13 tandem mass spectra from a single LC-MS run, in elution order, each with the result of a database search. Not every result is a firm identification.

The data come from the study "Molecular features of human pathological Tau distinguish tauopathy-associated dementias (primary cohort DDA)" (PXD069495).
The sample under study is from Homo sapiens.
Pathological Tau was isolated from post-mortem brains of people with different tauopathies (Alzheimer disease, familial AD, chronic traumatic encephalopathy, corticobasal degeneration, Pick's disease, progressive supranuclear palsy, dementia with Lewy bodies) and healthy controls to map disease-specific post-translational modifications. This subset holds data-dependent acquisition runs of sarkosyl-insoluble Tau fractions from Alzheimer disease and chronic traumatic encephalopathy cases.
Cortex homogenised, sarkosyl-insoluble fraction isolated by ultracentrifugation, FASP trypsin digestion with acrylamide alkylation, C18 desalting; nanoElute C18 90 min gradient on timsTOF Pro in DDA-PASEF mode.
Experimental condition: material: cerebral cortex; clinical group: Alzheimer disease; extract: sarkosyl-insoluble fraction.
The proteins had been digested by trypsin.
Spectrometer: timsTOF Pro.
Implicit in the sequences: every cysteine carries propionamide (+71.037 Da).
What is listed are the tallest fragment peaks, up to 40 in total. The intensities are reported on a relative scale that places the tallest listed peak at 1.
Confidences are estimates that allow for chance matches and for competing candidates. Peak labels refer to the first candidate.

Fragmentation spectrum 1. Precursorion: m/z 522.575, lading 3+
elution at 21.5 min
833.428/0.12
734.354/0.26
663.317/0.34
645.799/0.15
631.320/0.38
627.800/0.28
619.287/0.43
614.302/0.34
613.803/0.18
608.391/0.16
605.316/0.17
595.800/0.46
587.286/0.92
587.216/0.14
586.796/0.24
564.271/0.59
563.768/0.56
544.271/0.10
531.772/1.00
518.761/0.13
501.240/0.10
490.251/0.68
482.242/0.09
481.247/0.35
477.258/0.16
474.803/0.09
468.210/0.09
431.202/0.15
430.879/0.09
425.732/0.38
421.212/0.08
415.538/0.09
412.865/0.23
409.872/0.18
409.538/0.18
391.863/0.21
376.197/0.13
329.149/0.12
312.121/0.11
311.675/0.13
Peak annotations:
531.772	y8-CH4SO^2+
490.251	y7^2+
564.271	y8^2+ iso1
563.768	y8^2+
595.800	y9-CH4SO^2+
619.287	y9-NH3^2+
631.320	y10-CH4SO^2+
425.732	y6^2+
481.247	y7-H2O^2+
663.317	y10^2+
627.800	y9^2+
734.354	y5-NH3
605.316	y4-NH3
477.258	y3-NH3
587.216	b5
311.675	y4^2+
376.197	y5^2+
833.428	y6-NH3
312.121	b3
501.240	precursor-CH4SO^3+
Top hit: [Glu->pyro-Glu]-EEAQM[Oxidation]EVEQYRR (75%)

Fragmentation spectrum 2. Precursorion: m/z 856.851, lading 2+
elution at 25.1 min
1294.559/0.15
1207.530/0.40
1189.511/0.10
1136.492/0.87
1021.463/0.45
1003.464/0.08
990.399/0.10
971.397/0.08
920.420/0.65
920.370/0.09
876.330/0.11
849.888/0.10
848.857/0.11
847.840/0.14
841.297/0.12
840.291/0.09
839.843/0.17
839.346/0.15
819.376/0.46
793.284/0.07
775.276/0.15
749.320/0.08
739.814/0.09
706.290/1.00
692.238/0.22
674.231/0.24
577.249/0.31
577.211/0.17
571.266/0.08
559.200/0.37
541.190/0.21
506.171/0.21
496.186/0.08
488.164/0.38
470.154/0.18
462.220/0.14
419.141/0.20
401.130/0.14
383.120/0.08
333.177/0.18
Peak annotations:
706.290	y6
1136.492	y10
920.420	y8
819.376	y7
1021.463	y9
1207.530	y11
488.164	b5-H2O
559.200	b6-H2O
577.249	y5
674.231	b7-H2O
692.238	b7
506.171	b5
419.141	b4
333.177	y3
577.211	b6
1294.559	y12
775.276	b8-H2O
847.840	precursor-H2O^2+
401.130	b4-H2O
462.220	y4
876.330	b9-H2O
990.399	b10-NH3
1189.511	y11-H2O
739.814	y14-H2O^2+
1003.464	y9-H2O
793.284	b8
Top hit: ESSDSAN[Deamidated]TTIEDEDAK (99%)

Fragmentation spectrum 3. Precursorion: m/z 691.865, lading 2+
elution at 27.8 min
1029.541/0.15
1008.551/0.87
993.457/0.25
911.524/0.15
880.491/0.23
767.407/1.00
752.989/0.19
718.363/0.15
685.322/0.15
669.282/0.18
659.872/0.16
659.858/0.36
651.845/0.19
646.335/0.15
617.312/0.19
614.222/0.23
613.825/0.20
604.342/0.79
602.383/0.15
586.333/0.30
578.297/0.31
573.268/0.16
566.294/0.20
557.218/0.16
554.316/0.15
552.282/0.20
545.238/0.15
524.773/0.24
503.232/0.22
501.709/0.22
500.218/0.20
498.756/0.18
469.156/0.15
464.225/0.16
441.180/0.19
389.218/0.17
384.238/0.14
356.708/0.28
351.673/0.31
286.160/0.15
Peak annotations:
767.407	y6
1008.551	y8
604.342	y5
659.858	precursor-CH4SO^2+
578.297	y9^2+
586.333	y5-H2O
880.491	y7
503.232	b5
Top hit: VGAM[Oxidation]QLYSVDRK (99%)

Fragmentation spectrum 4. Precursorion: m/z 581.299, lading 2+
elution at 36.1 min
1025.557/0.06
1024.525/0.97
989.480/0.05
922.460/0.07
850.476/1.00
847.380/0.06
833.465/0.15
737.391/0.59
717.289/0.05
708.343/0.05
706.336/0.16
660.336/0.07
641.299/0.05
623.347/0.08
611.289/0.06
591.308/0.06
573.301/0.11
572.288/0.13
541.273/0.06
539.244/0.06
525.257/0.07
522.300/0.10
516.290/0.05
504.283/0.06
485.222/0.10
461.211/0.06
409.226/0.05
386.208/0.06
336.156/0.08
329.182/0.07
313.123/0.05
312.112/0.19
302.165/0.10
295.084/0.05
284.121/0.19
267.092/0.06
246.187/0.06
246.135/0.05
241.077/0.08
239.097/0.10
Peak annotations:
850.476	y7
1024.525	y8
737.391	y6
312.112	b2
284.121	a2
833.465	y7-NH3
572.288	precursor-H2O^2+
522.300	y4
623.347	y5
329.182	LNT internal
539.244	b4
504.283	y4-H2O
409.226	y3
Top hit: HCLNTLFSR (99%)

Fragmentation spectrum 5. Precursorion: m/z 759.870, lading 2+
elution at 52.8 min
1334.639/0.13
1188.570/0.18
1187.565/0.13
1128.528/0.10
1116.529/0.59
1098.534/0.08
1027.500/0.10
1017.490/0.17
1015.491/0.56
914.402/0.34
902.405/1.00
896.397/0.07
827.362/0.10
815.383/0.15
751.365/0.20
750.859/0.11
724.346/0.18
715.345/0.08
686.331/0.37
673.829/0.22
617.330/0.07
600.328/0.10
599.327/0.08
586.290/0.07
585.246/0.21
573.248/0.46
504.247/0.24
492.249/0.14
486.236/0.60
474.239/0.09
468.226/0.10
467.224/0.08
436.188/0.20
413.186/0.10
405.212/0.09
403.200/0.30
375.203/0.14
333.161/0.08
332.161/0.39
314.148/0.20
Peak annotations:
902.405	y7
486.236	b5-H2O
1116.529	y9
1015.491	y8
573.248	y4
332.161	b3
686.331	y5
403.200	b4
504.247	b5
314.148	b3-H2O
436.188	y3
751.365	precursor-NH3^2+
1188.570	y10 iso1
815.383	y6
375.203	a4
1334.639	y11
1187.565	y10
750.859	precursor-H2O^2+
599.327	b6-H2O
1098.534	y9-H2O
467.224	SELH internal
617.330	b6
Top hit: [Delta:H(2)C(2)]-GTFATLSELHCDK (90%)

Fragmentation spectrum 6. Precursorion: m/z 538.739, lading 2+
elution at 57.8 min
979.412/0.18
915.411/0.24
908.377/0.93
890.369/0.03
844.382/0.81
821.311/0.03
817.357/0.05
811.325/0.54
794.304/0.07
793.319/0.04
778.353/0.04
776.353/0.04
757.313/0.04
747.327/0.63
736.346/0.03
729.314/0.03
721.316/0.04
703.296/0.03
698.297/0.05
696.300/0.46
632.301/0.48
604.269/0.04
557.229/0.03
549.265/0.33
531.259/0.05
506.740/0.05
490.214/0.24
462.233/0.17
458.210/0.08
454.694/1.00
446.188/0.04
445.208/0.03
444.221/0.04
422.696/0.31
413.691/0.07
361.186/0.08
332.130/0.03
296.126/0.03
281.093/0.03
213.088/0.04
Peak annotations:
454.694	y8^2+
908.377	y8
844.382	y8-CH4SO
747.327	y7-CH4SO
811.325	y7
632.301	y6-CH4SO
696.300	y6
549.265	y5
422.696	y8-CH4SO^2+
490.214	y9^2+
979.412	y9
462.233	y4
361.186	y3
794.304	y7-NH3
506.740	precursor-CH4SO^2+
531.259	y5-H2O
213.088	PD internal
444.221	y4-H2O
793.319	y7-H2O
890.369	y8-H2O
445.208	y4-NH3
Top hit: PAPDM[Oxidation]STGER (99%)

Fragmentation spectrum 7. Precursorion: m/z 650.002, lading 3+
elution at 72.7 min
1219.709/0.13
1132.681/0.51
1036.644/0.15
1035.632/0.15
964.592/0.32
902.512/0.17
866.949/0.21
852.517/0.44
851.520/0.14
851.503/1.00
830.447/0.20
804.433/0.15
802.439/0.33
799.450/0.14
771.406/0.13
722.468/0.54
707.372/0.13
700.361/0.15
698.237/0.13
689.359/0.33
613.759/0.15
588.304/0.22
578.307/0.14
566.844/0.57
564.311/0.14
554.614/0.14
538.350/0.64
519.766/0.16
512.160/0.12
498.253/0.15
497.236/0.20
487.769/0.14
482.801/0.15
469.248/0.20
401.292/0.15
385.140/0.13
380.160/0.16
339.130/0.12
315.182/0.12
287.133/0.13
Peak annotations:
851.503	y7
538.350	y4
566.844	y10^2+
722.468	y6
1132.681	y10
964.592	y8
866.949	y16^2+
1036.644	y9 iso1
1035.632	y9
482.801	y8^2+
401.292	y3
287.133	b4
1219.709	y11
Top hit: GSAADS[Dehydrated]EESPAIEAIHLLR (25%); alternatively GSAAD[Dehydrated]SEESPAIEAIHLLR (20%); alternatively GSAADSEE[Dehydrated]SPAIEAIHLLR (20%); alternatively GSAADSE[Dehydrated]ESPAIEAIHLLR (15%)

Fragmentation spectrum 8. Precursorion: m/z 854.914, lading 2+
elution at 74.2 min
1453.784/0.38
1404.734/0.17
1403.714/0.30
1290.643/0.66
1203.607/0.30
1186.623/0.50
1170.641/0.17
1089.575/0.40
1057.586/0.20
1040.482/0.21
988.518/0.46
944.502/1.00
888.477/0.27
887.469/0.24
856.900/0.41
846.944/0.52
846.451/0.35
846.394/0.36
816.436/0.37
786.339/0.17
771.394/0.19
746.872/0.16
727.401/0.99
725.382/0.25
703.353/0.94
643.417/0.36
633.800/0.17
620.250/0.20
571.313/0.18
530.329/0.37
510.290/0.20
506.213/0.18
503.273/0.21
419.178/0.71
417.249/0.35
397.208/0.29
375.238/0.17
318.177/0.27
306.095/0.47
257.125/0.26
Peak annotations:
703.353	y6
419.178	b3
1290.643	y12
306.095	b2
988.518	y9
1089.575	y10
816.436	y7
846.394	precursor-NH3^2+
1203.607	y11
1403.714	y13
888.477	y8 iso1
887.469	y8
503.273	y4
620.250	b5
506.213	b4
Top hit: CMLSNTTAIAEAWAR (99%)

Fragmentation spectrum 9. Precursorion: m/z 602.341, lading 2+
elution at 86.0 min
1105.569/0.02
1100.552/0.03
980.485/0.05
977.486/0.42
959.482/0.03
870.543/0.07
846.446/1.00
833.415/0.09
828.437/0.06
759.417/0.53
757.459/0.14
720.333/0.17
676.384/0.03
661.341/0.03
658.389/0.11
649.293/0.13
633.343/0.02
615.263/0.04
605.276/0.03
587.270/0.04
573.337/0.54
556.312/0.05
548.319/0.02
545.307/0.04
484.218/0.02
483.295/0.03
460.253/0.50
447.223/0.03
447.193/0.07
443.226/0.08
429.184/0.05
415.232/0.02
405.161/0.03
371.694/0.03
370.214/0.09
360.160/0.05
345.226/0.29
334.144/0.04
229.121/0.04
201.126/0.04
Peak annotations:
757.459	y6
658.389	y5
870.543	y7
545.307	y4
334.144	b3
447.223	b4
Top hit: DAFLVLEQLR (60%)

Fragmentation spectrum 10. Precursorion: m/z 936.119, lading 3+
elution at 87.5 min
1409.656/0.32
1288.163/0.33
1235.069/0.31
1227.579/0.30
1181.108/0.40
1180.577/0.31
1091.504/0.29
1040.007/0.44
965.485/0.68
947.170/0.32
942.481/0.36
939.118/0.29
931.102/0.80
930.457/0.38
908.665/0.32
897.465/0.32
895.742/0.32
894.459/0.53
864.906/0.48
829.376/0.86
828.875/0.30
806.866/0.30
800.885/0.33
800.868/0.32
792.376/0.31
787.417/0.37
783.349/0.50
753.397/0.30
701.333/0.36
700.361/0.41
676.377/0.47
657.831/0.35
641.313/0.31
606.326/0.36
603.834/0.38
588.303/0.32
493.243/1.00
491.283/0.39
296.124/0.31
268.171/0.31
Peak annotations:
493.243	y4
965.485	b10
894.459	b9
676.377	b7
701.333	b15-NH3^2+
606.326	y5
753.397	y6
Top hit: HTGPGILSMANAGPNTN[Deamidated]GSQFFICTAK (60%); alternatively HTGPGILSMANAGPN[Deamidated]TNGSQFFICTAK (15%); alternatively HTGPGILSMANAGPNTNGSQFFICTAK at M+1 (5%)

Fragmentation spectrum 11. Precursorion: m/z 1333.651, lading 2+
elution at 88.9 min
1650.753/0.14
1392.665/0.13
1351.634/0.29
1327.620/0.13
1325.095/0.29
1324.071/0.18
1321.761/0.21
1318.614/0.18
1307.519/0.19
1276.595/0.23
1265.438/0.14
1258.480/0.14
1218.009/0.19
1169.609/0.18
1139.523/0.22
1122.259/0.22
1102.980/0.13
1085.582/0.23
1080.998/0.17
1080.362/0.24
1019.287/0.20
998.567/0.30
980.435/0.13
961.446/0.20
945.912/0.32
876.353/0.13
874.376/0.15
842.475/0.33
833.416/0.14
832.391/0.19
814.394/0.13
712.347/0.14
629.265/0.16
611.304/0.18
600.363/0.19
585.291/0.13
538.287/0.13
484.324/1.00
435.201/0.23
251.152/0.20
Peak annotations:
484.324	y4
842.475	y8
998.567	y10
1085.582	y11
1276.595	y24^2+
1169.609	y12-NH3
1650.753	b15-NH3
Top hit: LEGDMATIQVYEETSGVSVGDPVLR at M+1 (25%); alternatively LEGDMATIQ[Deamidated]VYEETSGVSVGDPVLR (25%)

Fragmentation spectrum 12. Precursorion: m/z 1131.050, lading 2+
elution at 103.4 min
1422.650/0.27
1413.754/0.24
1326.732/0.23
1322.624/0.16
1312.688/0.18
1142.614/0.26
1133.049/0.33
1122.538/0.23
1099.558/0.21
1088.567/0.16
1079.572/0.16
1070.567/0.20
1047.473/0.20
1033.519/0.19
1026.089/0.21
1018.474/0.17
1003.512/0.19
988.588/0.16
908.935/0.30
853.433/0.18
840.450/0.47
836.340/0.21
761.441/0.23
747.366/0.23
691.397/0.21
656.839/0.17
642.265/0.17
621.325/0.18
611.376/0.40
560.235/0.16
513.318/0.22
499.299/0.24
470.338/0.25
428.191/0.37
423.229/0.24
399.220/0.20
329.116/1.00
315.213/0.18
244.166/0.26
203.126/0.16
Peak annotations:
329.116	y2
840.450	b8
611.376	b6
428.191	y3
1122.538	precursor-NH3^2+
836.340	y6
1312.688	b12
Top hit: VDIVAINDPFIDLNYMVYM[Oxidation] (90%)

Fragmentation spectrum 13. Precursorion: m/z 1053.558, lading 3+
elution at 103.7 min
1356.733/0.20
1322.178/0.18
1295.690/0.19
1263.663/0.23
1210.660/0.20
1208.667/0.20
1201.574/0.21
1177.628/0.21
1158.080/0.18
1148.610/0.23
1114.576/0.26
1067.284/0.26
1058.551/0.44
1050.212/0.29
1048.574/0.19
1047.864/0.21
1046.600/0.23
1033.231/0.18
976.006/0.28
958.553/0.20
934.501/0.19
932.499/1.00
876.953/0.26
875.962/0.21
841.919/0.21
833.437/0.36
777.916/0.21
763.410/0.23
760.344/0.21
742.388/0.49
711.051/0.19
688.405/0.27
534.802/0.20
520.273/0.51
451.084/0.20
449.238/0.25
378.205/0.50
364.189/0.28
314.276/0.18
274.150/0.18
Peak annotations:
932.499	y8
520.273	b5
378.205	b3
833.437	y7
976.006	b18^2+
364.189	ISY internal
449.238	b4
1263.663	y22^2+
1148.610	y20^2+
875.962	b16^2+
1047.864	precursor-NH3^3+
1208.667	y10
1295.690	y11
Top hit: TYLAALETLDN[Deamidated]GKPYVISYLVDLDMVLK (80%)